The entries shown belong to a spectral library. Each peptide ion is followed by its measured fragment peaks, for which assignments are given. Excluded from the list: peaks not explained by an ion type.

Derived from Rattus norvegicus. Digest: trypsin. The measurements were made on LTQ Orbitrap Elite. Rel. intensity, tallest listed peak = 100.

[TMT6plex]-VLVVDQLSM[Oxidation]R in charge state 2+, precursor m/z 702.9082
mz[670.909] = 100 precursor-CH4SO^2 | mz[230.170] = 93 cleaved tag | mz[175.119] = 26 y1 | mz[586.332] = 23 y5-CH4SO | mz[755.486] = 22 b5 | mz[329.239] = 20 b1 | mz[301.244] = 17 a1 | mz[541.392] = 16 b3 | mz[1012.578] = 15 y9-CH4SO | mz[442.323] = 13 b2
mz[883.546] = 11 b6 | mz[640.464] = 6 b4 | mz[158.092] = 6 y1-NH3 | mz[1060.561] = 5 y9-NH3 M+1 | mz[1059.558] = 5 y9-NH3 | mz[101.071] = 4 Q immonium | mz[996.638] = 4 b7 | mz[855.557] = 4 a6
Estimated confidence: almost certain